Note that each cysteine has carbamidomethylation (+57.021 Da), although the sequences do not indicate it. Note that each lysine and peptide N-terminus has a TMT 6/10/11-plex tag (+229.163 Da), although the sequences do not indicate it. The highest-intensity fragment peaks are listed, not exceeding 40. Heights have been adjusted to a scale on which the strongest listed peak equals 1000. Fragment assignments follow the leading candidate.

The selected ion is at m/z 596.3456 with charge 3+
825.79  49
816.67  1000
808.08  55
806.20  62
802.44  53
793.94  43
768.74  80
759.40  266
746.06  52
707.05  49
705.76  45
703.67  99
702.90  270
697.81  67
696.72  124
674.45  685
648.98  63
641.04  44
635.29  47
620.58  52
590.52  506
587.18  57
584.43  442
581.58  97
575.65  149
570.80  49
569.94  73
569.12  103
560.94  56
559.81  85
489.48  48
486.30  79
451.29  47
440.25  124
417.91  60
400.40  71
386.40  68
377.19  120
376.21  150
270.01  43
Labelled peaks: 270.01 y2+ +NH, 440.25 y4+ +GL, 559.81 b6++, 674.45 b8++ +ND, 702.90 b9++ +G, 759.40 b10++ +L, 816.67 b11++ +N, 590.52 p-H2O+++
Sequence: KVITAFNDGLNH [0.99]
PTMs: only the fixed ones
Monoisotopic mass: 1786.0143 Da
Backbone bonds with an ion: 5 of 11
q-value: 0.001
Order not shown by the fragments: K1-F6, N7-D8

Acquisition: Species listed for the study: Homo sapiens and Mus musculus. The study asks how the CTLH (GID) ubiquitin ligase complex, directed by YPEL5, eliminates RNA-regulatory proteins during late erythropoiesis. These runs are the 12 basic reversed-phase fractions of one TMT-multiplexed proteomics experiment on sorted blood reticulocytes, apparently comparing mice deficient in UBE2H or MAEA (CTLH pathway components) with controls. The protease here was trypsin. MS2 fragmentation method: CID. MS2 resolution: low (0.5 m/z tolerance).